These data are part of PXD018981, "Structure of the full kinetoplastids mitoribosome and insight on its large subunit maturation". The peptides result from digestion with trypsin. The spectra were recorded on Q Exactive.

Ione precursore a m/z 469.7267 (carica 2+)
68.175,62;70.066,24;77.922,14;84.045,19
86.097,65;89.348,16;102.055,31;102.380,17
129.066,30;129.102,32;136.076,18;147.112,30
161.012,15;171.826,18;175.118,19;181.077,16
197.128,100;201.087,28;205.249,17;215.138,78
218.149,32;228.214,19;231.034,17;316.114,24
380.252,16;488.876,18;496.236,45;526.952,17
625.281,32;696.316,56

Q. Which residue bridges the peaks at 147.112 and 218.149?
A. The residue mass of alanine (A) is 71.037, which matches the gap of 71.037.

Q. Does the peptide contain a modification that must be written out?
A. No modifications to list.

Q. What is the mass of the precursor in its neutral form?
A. The value is 937.439 Da, the product of (m/z − 1.00728) and 2.

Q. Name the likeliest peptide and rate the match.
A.
  EIAEDYAK, 99%

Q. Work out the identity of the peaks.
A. 84.045: immonium E-18, 86.097: immonium L/I, 102.055: a(1), 129.102: y(1)-18, 136.076: immonium Y, 147.112: y(1), 201.087: int. AE, 215.138: a(2), 218.149: y(2), 316.114: int. AED, 496.236: y(4), 625.281: y(5), 696.316: y(6)

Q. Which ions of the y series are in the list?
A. y1, y2, y4, y5 and y6.

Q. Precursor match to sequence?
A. From the calculated m/z, 469.7269, an error of -0.5 ppm follows.

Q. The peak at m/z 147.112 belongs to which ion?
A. m/z 147.112 represents y(1), namely the last residue (K), charge 1+.

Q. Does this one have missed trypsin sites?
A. None present.